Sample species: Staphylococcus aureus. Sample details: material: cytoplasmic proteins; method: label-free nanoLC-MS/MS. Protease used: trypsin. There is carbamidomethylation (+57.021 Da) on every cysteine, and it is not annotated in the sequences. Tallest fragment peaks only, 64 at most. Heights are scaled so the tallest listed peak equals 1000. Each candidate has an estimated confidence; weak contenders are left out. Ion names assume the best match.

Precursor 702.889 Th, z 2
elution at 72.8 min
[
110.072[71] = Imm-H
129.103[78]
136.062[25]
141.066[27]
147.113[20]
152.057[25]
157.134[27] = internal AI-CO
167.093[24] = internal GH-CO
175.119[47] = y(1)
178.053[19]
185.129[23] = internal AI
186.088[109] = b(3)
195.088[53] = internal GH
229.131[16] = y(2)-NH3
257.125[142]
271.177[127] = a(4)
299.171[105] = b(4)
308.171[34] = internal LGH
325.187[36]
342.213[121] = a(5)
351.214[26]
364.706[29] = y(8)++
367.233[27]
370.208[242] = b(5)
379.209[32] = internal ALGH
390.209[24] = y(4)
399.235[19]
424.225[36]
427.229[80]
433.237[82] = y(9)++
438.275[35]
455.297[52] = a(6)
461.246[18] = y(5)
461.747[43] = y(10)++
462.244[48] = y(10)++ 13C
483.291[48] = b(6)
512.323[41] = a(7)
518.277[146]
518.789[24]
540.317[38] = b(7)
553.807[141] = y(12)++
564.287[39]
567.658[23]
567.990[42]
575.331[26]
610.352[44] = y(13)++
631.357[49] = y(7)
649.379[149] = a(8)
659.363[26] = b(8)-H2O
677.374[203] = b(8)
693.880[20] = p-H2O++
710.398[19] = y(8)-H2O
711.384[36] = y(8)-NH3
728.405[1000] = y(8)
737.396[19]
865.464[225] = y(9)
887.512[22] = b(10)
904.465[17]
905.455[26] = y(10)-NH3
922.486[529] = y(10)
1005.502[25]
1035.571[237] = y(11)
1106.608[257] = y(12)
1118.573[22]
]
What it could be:
1) GGAIALGHPIGASGAR [99%]
Formula: C60H101N21O18 | Calculated monoisotopic mass: 1403.7633 Da | Intensity explained: 82% | Source protein: Probable acetyl-CoA acyltransferase (SAV0354, Q99WM3) | Position in protein: 342-357 | Taxon: Staphylococcus aureus | Neutral mass: 1403.763 Da | Order taken from the database: G1-A3, S13-A15